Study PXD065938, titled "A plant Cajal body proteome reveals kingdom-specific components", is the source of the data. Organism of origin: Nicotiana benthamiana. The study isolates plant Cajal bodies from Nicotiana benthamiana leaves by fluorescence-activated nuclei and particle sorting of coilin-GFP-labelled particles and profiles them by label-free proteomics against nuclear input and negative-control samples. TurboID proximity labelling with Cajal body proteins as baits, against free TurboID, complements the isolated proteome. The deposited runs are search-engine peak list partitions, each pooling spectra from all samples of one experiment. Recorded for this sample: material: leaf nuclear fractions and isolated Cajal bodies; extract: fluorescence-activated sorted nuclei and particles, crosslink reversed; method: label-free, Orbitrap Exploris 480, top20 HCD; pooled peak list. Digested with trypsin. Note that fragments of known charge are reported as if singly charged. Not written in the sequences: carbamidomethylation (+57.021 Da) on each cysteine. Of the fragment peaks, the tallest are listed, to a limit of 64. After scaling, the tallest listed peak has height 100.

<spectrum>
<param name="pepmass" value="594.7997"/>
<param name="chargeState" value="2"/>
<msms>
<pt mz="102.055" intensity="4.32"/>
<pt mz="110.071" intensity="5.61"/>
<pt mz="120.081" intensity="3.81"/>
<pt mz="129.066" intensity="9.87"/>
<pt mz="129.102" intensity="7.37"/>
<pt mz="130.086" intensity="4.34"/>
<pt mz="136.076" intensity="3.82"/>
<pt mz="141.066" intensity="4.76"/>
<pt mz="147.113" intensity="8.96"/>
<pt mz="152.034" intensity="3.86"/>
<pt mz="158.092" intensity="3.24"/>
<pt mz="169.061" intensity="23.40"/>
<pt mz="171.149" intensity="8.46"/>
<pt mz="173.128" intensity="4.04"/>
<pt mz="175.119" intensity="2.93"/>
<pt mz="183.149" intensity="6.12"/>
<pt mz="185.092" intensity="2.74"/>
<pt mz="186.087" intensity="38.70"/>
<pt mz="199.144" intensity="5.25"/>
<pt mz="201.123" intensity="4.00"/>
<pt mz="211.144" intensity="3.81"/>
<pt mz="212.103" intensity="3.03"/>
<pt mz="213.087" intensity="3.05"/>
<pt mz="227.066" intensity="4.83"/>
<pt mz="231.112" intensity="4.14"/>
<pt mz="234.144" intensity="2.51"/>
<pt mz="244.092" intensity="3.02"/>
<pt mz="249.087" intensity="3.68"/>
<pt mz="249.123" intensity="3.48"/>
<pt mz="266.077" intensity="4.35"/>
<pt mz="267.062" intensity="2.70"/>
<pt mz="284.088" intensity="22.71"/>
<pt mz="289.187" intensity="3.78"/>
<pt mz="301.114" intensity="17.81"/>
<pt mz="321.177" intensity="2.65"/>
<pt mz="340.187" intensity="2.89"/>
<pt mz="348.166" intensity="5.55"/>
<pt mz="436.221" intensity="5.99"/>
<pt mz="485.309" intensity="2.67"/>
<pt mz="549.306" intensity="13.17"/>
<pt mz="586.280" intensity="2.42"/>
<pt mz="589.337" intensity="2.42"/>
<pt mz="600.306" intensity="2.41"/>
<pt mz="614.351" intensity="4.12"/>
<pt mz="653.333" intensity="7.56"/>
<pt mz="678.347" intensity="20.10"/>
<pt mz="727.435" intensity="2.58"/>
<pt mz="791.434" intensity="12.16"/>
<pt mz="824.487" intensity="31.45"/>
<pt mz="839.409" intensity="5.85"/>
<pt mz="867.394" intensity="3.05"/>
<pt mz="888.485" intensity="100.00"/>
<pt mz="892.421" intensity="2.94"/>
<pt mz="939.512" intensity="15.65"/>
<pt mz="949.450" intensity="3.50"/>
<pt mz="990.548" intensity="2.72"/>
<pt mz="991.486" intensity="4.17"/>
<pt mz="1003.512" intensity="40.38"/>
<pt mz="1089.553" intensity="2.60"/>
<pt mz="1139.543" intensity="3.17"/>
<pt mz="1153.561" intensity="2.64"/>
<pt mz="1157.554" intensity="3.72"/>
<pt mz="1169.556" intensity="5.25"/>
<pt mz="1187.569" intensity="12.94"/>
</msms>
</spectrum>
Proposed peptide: GQDPLELM(+15.99)AAK - very strong, 99%
PTMs: oxidation on M8
Chemical formula: C50H85N13O18S
Calculated mass: 1187.5856 Da
Matched intensity: 73%
Bonds covered: 8 of 10
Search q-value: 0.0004
Fragment matches: 888.49 -> y8 | 1003.51 -> y9 | 186.09 -> b2 | 824.49 -> y8-CH4SO | 169.06 -> b2-NH3 | 284.09 -> b3-NH3 | 678.35 -> y6 | 301.11 -> b3 | 939.51 -> y9-CH4SO | 549.31 -> y5 | 791.43 -> y7 | 147.11 -> y1 | 129.10 -> y1-H2O | 183.15 -> PL-CO internal | 436.22 -> y4 | 130.09 -> y1-NH3 | 102.06 -> imm E | 614.35 -> y6-CH4SO | 201.12 -> y2-NH3 | 211.14 -> PL internal | 289.19 -> y3 | 158.09 -> a2 | 213.09 -> DP internal | 244.09 -> QD internal | 340.19 -> PLE internal | 185.09 -> DP-CO internal | 485.31 -> y5-CH4SO | 727.44 -> y7-CH4SO | 586.28 -> parent-NH3 2+ | 600.31 -> PLELM(+15.99) internal